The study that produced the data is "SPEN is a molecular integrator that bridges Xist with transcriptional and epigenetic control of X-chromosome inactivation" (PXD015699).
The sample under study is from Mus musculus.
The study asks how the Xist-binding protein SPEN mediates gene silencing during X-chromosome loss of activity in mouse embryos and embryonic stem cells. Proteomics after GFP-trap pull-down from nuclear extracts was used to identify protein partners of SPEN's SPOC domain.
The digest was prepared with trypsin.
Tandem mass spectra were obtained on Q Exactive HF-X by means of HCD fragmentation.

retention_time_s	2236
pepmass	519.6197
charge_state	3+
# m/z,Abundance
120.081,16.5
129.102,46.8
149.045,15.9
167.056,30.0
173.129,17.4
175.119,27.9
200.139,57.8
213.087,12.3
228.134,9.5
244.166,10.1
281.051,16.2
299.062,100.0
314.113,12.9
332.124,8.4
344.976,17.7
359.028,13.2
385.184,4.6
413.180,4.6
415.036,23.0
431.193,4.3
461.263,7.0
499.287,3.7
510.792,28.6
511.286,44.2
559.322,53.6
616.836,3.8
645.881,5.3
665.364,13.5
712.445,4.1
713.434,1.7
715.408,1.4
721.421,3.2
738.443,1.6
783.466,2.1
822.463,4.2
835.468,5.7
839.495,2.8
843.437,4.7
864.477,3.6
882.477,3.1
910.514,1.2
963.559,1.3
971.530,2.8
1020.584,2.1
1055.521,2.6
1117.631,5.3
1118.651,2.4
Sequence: NLPDPGKAQDFVKK (confidence 90%)
Chemical formula: C70H113N19O21
Precursor mass error: +0.9 ppm
Source protein: Sister chromatid cohesion protein PDS5 homolog A (Pds5a, Q6A026)
Protein positions: 544-557
Measured neutral mass: 1555.837 Da
Order not fixed by the main ion series: N1-L2, A8-K14
Ion assignments: 120.081 [imm. F] | 129.102 [y1-H2O] | 200.139 [a2] | 228.134 [b2] | 510.792 [y9++] | 559.322 [y10++] | 616.836 [y11++] | 665.364 [y12++] | 835.468 [y7] | 963.559 [y8] | 1020.584 [y9] | 1117.631 [y10]